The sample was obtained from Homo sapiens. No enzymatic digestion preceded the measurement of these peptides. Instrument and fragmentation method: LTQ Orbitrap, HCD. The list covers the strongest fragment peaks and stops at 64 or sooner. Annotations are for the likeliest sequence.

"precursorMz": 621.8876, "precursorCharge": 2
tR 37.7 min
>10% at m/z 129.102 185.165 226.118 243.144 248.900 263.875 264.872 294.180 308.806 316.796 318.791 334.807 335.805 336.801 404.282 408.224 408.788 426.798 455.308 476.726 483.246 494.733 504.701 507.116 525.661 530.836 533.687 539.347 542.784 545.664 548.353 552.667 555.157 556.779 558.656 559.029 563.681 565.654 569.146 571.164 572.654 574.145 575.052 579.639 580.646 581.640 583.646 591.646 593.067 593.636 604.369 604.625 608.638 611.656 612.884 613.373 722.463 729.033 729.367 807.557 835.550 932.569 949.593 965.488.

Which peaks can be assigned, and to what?
mz,ion
294.18,y2 +KF
408.22,y3 +N
455.31,b4
722.46,b7 +GPL
835.55,b8 +L
949.59,b9 +N
539.35,b10^2 +K
932.57,b9-NH3
530.84,b10-NH3^2
807.56,a8
612.88,parent-H2O^2
613.37,parent-NH3^2

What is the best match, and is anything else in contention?
GRLKGPLLNKF (prob. 0.99)

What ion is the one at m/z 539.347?
The signal at m/z 539.347 is annotated b10^2: the first 10 residues (GRLKGPLLNK), charge 2+.